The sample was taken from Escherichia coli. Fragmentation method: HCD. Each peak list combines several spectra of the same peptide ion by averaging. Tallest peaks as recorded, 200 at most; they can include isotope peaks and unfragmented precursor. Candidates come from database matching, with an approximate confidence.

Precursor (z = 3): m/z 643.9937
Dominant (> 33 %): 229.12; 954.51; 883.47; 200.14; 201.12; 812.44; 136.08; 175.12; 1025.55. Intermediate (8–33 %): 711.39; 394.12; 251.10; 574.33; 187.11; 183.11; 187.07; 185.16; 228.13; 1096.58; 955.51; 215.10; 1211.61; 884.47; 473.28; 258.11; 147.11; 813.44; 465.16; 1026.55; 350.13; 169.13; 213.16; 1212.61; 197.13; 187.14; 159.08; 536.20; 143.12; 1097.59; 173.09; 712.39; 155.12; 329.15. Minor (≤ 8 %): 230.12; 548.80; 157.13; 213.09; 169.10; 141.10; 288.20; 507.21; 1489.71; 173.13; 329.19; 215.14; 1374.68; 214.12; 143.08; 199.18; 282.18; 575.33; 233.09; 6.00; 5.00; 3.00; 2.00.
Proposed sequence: IDVLDYDAAAATHTGQIR (high)
Formula: C83H132N24O29
Monoisotopic mass: 1928.9592 Da
Cleavages seen: 14 of 17
Order not shown by the fragments: I1-D2, V3-L4, G15-Q16
What each peak is:
- 175.12: y1
- 288.20: y2
- 473.28: y4
- 574.33: y5
- 711.39: y6
- 812.44: y7
- 883.47: y8
- 954.51: y9
- 1025.55: y10
- 1096.58: y11
- 548.80: y11 2+
- 1211.61: y12
- 1374.68: y13
- 1489.71: y14
- 229.12: b2
- 201.12: a2
- 143.08: AA internal
- 159.08: TG internal
- 173.09: AT internal
- 185.16: VL-CO internal
- 187.07: DA internal
- 187.11: DV-CO internal
- 213.16: VL internal
- 214.12: AAA internal
- 215.10: DV internal
- 258.11: DAA internal
- 329.15: DAAA internal
- 350.13: YDA internal
- 394.12: DYD internal
- 465.16: DYDA internal
- 507.21: LDYD internal
- 136.08: imm Y
- 230.12: b2 isotope
- 575.33: y5 isotope
- 712.39: y6 isotope
- 813.44: y7 isotope
- 884.47: y8 isotope
- 955.51: y9 isotope
- 1026.55: y10 isotope
- 1097.59: y11 isotope
- 1212.61: y12 isotope